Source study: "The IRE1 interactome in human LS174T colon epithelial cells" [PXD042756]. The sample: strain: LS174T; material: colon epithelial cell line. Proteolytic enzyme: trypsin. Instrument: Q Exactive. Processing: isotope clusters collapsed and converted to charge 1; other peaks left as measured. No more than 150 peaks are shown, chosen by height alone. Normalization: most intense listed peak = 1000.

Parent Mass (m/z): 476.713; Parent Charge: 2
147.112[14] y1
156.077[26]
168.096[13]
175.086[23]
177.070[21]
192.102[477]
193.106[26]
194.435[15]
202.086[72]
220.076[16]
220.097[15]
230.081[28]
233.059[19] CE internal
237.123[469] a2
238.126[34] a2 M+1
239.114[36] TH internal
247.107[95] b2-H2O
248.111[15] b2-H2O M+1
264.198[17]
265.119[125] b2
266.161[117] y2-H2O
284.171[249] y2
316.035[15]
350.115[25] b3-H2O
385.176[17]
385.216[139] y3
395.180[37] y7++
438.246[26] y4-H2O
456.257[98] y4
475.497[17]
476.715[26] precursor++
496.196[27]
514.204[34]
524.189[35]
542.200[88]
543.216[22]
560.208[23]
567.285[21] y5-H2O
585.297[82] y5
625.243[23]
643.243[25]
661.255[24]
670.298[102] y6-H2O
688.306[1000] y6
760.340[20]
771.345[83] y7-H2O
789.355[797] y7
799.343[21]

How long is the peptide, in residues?
The peptide has 8 residues.

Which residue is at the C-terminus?
Lysine (K).

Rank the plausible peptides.
YTCEATHK, near certain

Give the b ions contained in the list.
b2.

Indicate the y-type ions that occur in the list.
y1, y2, y3, y4, y5, y6 and y7.

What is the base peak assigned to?
The ion y6 gives the peak at m/z 688.306; it corresponds to the last 6 residues (CEATHK), charge 1+.